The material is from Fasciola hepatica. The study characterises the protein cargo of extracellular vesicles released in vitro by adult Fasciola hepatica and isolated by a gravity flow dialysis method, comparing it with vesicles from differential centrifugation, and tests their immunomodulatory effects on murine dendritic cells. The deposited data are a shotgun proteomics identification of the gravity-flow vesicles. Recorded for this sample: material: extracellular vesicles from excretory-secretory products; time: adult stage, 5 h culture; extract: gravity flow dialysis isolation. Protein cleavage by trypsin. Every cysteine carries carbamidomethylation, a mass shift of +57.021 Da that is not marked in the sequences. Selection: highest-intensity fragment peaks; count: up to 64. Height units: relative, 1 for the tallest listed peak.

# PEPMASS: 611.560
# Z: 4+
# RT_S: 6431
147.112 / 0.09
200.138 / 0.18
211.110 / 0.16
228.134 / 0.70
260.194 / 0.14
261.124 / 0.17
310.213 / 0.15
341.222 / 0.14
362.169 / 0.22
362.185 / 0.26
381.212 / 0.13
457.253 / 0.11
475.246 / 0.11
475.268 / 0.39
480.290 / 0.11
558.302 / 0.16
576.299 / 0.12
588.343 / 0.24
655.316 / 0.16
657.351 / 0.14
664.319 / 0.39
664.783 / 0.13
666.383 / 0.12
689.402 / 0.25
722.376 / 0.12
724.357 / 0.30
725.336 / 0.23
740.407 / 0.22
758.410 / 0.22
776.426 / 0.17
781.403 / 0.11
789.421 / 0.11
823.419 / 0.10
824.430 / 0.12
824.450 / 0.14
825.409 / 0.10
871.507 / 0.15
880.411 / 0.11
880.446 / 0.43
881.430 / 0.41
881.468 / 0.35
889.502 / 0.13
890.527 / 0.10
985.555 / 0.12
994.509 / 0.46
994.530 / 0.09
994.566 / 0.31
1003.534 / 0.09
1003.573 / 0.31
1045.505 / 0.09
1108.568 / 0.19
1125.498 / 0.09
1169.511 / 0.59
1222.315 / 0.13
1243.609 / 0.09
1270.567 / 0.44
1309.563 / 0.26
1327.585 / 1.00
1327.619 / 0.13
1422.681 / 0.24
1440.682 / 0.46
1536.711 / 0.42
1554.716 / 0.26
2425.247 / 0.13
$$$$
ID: ITIM(ox)ITSLNLGTGGNCDKDYIK
Est. probability: 0.99
Monoisotopic mass: 2442.2134 Da; Matched intensity: 48%; Source protein: CUB domain-containing protein (D915_006521, A0A4E0R6V9); Precursor neutral mass: 2442.211 Da
Peaks accounted for: y1 = 147.112, int. LN-28 = 200.138, int. LN = 228.134, y2 = 260.194, int. IM(ox) = 261.124, b3-18 = 310.213, b4-18 = 457.253, b5 = 588.343, y5 = 666.383, b6 = 689.402, b7-18 = 758.410, b7 = 776.426, y6 = 781.403, y15-18^2 = 825.409, b8-18 = 871.507, b8 = 889.502, b9-18 = 985.555, b9 = 1003.534, y10 = 1169.511, y11 = 1270.567, y12-18 = 1309.563, y12 = 1327.585, y13-18 = 1422.681, y13 = 1440.682, y14-18 = 1536.711, y14 = 1554.716